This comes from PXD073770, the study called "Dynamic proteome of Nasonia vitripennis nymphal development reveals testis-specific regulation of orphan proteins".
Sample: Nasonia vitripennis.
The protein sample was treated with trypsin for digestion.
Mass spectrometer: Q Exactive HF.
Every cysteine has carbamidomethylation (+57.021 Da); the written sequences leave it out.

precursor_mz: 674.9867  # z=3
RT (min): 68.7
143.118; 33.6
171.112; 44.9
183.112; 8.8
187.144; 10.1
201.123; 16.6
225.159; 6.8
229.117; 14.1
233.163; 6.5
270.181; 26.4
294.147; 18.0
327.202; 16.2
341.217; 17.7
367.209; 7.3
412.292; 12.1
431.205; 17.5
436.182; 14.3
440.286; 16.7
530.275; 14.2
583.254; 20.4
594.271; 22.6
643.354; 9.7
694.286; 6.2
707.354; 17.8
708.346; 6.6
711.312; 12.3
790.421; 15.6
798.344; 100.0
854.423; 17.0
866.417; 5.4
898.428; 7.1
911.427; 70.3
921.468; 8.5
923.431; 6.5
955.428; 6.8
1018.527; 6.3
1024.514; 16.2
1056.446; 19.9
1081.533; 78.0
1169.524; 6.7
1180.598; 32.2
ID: LDNCYFKDIFIYHM(ox)K [0.99]
Mods: oxidation on M14 | Elemental formula: C94H135N21O25S2 | Calculated monoisotopic mass: 2021.9379 Da | Precursor error: +0.2 ppm | Share of listed intensity explained: 27% | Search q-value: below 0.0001 | Measured neutral mass: 2021.938 Da
Assignments:
294.147 y2
431.205 y3
594.271 y4
707.354 y5
854.423 y6
955.428 y14++
229.117 b2
1056.446 b8
1169.524 b9
367.209 y3-CH4SO
530.275 y4-CH4SO
643.354 y5-CH4SO
790.421 y6-CH4SO
1018.527 y8-CH4SO
923.431 y14-CH4SO++
201.123 a2
Likely also present: AVVGLISQFCEK, charge 2, m/z 675.86; its peaks: b2 171.112, b3 270.181, b4 327.202, y3 436.182, b5 440.286, y4 583.254, y5 711.312, y6 798.344, y7 911.427, y8 1024.514, y9 1081.533, y10 1180.598